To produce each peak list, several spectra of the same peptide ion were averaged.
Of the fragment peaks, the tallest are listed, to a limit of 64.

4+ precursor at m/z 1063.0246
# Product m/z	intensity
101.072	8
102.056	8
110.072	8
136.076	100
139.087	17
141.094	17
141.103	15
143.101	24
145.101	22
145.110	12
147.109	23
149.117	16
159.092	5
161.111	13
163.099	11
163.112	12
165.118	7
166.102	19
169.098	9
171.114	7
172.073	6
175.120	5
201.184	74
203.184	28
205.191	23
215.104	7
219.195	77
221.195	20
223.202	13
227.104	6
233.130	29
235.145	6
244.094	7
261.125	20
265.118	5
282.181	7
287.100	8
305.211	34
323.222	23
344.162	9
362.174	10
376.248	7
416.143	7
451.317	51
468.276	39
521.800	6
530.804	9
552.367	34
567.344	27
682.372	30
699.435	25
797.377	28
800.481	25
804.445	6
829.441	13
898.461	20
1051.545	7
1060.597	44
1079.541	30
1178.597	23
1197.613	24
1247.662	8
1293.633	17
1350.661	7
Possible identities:
- [+304.2054]-YVDFSYVDGNEYVFMDK[+304.2054]EDYTPYTFTK[+304.2054] | 0.99
Modifications: an iTRAQ 8-plex tag on the N-terminus, an iTRAQ 8-plex tag on K17 and an iTRAQ 8-plex tag on K27
Calculated monoisotopic mass: 4248.0694 Da
Protein's organism: Escherichia coli
Fragment ions: imm(E) 102.056 | imm(Y) 136.076 | int. GN 172.073 | int. VD 215.104 | int. PY-CO 233.130 | int. NE 244.094 | int. PY 261.125 | int. YT 265.118 | int. DGN 287.100 | whole tag 305.211 | int. VDF 362.174 | int. DGNE 416.143 | y1 451.317 | b1 468.276 | y6-H2O++ 521.800 | y6++ 530.804 | y2 552.367 | b2 567.344 | b3 682.372 | y3 699.435 | y4 800.481 | b4 829.441 | b5-H2O 898.461 | a6 1051.545 | y6 1060.597 | b6 1079.541 | b7 1178.597 | y14++ 1197.613 | b8 1293.633 | b9 1350.661

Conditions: organism=Escherichia coli. Fragmentation type: HCD.